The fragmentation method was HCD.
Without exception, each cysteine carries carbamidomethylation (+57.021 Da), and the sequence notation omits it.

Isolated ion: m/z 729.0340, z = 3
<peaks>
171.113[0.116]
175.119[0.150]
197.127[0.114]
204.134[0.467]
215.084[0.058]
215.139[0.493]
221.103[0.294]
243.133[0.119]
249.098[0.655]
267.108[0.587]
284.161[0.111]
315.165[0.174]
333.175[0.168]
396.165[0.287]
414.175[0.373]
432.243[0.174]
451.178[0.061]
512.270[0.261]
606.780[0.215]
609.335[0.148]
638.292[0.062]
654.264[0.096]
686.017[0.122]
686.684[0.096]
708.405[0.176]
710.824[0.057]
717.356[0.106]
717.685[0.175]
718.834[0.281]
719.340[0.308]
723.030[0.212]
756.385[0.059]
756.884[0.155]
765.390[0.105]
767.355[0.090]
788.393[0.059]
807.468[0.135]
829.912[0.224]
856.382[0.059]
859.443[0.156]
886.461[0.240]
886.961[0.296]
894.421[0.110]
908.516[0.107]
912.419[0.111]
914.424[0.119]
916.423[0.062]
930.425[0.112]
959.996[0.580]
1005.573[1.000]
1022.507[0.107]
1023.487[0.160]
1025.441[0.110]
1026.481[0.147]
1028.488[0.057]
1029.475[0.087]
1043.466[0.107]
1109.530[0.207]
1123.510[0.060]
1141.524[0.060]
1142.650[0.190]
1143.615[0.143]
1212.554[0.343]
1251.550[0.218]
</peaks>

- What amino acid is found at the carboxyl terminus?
  Arginine (R)

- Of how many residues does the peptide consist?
  Its length is 18 residues.

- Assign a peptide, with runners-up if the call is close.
  EHFLEQQMHPTVVISAYR
Reliability: 99%

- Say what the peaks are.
  y1 at 175.119; LE-CO internal at 215.139; LE internal at 243.133; b2-H2O at 249.098; b2 at 267.108; b3-H2O at 396.165; b3 at 414.175; y5 at 609.335; b5-H2O at 638.292; y17³⁺ at 686.017; y6 at 708.405; parent-H2O³⁺ at 723.030; y13-H2O²⁺ at 756.385; y13-NH3²⁺ at 756.884; y13²⁺ at 765.390; y7 at 807.468; y14²⁺ at 829.912; y15²⁺ at 886.461; y15²⁺ 13C at 886.961; b7-H2O at 894.421; y8 at 908.516; b7 at 912.419; y16²⁺ at 959.996; y9 at 1005.573; b8-H2O at 1025.441; b8 at 1043.466